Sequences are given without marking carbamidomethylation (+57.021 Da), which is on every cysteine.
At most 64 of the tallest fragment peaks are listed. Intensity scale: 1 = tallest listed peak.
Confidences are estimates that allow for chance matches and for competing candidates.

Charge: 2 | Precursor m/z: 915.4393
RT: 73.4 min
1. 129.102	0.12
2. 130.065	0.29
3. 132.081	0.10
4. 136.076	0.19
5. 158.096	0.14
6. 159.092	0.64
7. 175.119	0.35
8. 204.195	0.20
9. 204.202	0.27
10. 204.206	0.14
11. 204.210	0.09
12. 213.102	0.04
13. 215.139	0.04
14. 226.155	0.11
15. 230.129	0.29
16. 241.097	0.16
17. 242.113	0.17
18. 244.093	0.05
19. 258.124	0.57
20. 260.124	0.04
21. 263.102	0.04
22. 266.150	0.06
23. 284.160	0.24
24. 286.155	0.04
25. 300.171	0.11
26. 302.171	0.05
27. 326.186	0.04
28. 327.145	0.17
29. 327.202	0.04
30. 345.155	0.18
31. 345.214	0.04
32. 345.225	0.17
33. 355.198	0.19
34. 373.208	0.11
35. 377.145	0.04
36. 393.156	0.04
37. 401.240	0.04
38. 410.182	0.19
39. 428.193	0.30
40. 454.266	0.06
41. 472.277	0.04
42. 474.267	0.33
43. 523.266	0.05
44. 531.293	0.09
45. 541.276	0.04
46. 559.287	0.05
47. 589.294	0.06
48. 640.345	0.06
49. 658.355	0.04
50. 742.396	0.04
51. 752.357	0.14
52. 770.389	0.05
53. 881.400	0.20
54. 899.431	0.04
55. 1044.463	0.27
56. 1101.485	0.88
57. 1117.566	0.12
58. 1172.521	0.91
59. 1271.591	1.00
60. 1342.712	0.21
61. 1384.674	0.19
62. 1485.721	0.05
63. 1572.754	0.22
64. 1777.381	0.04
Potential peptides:
- WASTIVAGYEYDEAVR, probability 0.99
Modified residues: none
Molecular formula: C83H120N20O27
Theoretical neutral mass: 1828.8632 Da
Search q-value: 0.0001
Stretches of unproven order: W1-A2, A14-V15
Marked peaks:
175.119,y1
345.225,y3
474.267,y4
589.294,y5
752.357,y6
881.400,y7
1044.463,y8
1101.485,y9
1172.521,y10
1271.591,y11
1384.674,y12
1485.721,y13
1572.754,y14
258.124,b2
345.155,b3
559.287,b5
658.355,b6
327.145,b3-H2O
428.193,b4-H2O
541.276,b5-H2O
640.345,b6-H2O
230.129,a2
531.293,a5
215.139,int TI
242.113,int AST-H2O
260.124,int AST
284.160,int STI-H2O
302.171,int STI
373.208,int ASTI
401.240,int STIV
136.076,imm. Y
159.092,imm. W

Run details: Digestion enzyme: trypsin. Acquisition was done on Q Exactive.